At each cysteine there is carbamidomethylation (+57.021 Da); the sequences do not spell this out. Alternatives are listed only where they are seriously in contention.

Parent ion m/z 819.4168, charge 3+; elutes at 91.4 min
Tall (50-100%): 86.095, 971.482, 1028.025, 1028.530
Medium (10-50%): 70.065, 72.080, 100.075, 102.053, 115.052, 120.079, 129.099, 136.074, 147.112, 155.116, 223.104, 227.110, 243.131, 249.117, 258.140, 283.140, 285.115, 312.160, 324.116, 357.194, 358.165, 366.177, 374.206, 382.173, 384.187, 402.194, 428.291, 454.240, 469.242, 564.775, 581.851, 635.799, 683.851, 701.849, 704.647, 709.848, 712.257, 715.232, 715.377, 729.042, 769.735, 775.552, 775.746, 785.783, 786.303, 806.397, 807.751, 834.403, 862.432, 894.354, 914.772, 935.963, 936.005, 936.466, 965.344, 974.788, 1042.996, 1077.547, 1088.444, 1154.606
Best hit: GGSTVIAFIEDPDGYKFELLER
Estimated confidence: good
Modifications: none
Calculated monoisotopic mass: 2455.2271 Da
Precursor mass error: +0.6 ppm
Intensity explained: 50%
Protein match: Lactoylglutathione lyase (L484_003661, W9RWM6)
Position in protein: 187-208
Stretches of unproven order: S3-T4, I9-D11, P12-D13, G14-R22
Explained peaks:
y9 1154.606
y11^2+ 683.851
y14^2+ 862.432
y15^2+ 935.963
y16^2+ 971.482
y17^2+ 1028.025
y18^2+ 1077.547
b2 115.052
b5 402.194
b4-H2O 285.115
b5-H2O 384.187
b8-H2O 715.377
Imm-P 70.065
Imm-V 72.080
Imm-L/I 86.095
Imm-F 120.079
Imm-Y 136.074
y15^2+ 13C 936.466
y17^2+ 13C 1028.530

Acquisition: The material is from Morus alba. Conditions of this sample: material: suspension culture cells; extract: total protein, phenol extraction, tryptic digest. Protease: trypsin. Spectra from 6550 iFunnel Q-TOF LC/MS, fragmentation method CID.